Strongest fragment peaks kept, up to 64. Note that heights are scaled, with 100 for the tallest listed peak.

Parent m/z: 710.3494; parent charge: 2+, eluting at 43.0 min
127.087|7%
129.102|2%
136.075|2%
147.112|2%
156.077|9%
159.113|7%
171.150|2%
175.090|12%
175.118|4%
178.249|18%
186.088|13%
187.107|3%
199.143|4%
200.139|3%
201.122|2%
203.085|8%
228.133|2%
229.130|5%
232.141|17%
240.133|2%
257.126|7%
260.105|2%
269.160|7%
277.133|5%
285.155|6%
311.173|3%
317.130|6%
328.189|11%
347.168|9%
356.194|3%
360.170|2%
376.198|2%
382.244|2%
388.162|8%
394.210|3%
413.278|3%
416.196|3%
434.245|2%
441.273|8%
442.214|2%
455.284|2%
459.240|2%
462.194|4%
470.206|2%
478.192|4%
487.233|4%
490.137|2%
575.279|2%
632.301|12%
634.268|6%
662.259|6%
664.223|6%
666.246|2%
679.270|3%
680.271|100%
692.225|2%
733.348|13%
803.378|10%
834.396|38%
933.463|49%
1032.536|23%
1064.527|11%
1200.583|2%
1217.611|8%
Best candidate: AMGQVVTTGIDDGR (confident, 99%)
Modified residues: none; Molecular formula: C57H98N18O22S; Monoisotopic mass: 1418.6824 Da; Precursor mass error: +1.3 ppm; Precursor neutral mass: 1418.684 Da
Peak annotations:
mz,ion
175.118,y1 +R
232.141,y2 +G
347.168,y3 +D
462.194,y4 +D
575.279,y5 +I
632.301,y6 +G
733.348,y7 +T
834.396,y8 +T
933.463,y9 +V
1032.536,y10 +V
1217.611,y12 +GQ
203.085,b2 +AM
260.105,b3 +G
388.162,b4 +Q
487.233,b5 +V
1200.583,y12-NH3
470.206,b5-NH3
175.090,a2
360.170,a4
459.240,a5
171.150,internal VV-CO
186.088,internal GQ
199.143,internal VV
200.139,internal QV-CO
201.122,internal VT
228.133,internal QV
285.155,internal GQV
317.130,internal MGQ
416.196,internal MGQV

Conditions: The sample analysed here came from Moorella thermoacetica ATCC 39073. Recorded for this sample: strain: ATCC 39073. Digest: trypsin. Spectra were acquired by HCD fragmentation; the instrument was Orbitrap Fusion Lumos.